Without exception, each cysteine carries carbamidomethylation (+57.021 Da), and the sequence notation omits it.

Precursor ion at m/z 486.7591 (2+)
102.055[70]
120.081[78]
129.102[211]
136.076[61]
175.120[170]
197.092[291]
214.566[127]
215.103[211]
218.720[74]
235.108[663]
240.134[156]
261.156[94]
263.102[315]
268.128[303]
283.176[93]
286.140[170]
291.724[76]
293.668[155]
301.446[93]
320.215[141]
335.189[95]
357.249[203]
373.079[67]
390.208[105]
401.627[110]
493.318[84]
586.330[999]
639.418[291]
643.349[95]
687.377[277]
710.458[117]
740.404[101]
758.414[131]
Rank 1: (ac)-ATATPVQSR
Est. probability: 99%
Mods: acetylation on the N-terminus | Elemental formula: C40H69N13O15 | Theoretical neutral mass: 971.5036 Da | Cleavages seen: 5 of 8 | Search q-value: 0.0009 | Neutral mass: 971.504 Da
Identified fragments:
m/z 175.12: y1
m/z 390.21: y3
m/z 586.33: y5
m/z 293.67: y5^2
m/z 687.38: y6
m/z 758.41: y7
m/z 215.10: b2
m/z 286.14: b3
m/z 335.19: y6-18^2
m/z 740.40: y7-18
m/z 197.09: b2-18
m/z 268.13: b3-18

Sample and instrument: Material from Sus scrofa domesticus was analysed. enzyme=trypsin. Instrument: Q Exactive HF; fragmentation: HCD.